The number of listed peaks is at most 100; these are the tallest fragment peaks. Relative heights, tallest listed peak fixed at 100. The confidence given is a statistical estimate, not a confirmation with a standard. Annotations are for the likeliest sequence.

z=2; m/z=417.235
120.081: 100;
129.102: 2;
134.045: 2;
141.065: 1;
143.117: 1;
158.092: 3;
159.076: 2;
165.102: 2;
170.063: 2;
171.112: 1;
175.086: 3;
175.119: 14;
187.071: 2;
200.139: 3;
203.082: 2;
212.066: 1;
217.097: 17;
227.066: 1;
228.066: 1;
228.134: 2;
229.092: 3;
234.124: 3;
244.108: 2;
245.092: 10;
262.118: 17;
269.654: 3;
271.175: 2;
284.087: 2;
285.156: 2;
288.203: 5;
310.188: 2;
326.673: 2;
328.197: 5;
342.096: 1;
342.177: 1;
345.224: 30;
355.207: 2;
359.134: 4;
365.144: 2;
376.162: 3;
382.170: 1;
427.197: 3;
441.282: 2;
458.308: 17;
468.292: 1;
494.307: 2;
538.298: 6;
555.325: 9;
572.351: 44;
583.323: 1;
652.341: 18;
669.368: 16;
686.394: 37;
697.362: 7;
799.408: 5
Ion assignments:
* 120.081 = imm F
* 143.117 = internal-LG-CO
* 158.092 = y1-NH3
* 171.112 = internal-LG
* 175.119 = y1
* 200.139 = internal-NL-CO
* 228.134 = internal-NL
* 229.092 = internal-NN
* 234.124 = a2
* 244.108 = b2-H2O
* 245.092 = b2-NH3
* 262.118 = b2
* 271.175 = y2-NH3
* 285.156 = internal-NLG
* 288.203 = y2
* 328.197 = y3-NH3
* 342.177 = internal-NNL
* 345.224 = y3
* 359.134 = b3-NH3
* 376.162 = b3
* 441.282 = y4-NH3
* 458.308 = y4
* 555.325 = y5-NH3
* 572.351 = y5
* 669.368 = y6-NH3
* 686.394 = y6
Peptide call: FNNLGLR - 99%
PTMs: none
Chemical formula: C37H60N12O10
Calculated mass: 832.4555 Da
Cleavages seen: 6 of 6
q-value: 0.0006

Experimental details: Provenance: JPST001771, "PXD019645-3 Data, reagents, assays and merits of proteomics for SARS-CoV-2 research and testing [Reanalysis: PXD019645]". Experimental condition: material: cells. Peptides were generated by digestion with trypsin. Instrument for these spectra: Orbitrap Fusion Lumos.